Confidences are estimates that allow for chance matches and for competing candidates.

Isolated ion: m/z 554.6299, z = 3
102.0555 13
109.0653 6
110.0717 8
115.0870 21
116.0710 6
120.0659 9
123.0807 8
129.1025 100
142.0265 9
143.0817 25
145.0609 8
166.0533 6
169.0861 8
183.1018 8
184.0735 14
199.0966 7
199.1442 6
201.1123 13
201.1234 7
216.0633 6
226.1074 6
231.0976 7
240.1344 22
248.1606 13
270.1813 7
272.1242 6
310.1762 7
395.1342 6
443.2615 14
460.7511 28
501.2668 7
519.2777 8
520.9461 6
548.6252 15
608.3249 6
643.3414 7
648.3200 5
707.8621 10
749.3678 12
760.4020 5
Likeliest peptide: AAEKTKQGVTEAAEKT
Probability: 0.99
Next best: n/a
PTMs: none
Elemental formula: C69H120N20O27
Calculated monoisotopic mass: 1660.8632 Da
Matched intensity: 33%
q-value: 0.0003
Measured neutral mass: 1660.868 Da
Fragment assignments: y1-H2O 102.0555, a2 115.0870, y2-NH3 2+ 116.0710, y1 120.0659, b2 143.0817, y2 248.1606, b3 272.1242, b5 501.2668, y5 519.2777, precursor-H2O 3+ 548.6252, b13 2+ 643.3414, y6 648.3200, b14 2+ 707.8621, y7 749.3678, y14 2+ 760.4020

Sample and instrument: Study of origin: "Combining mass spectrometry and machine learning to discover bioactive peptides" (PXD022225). The biological source of the sample is Mus musculus. Recorded for this sample: material: brain; strain: C57BL/KS; genotype: Lepr db/+; health: lean control; time: age 15 weeks. The peptides under study were measured in the absence of a protease digestion step. Fragmentation type: HCD.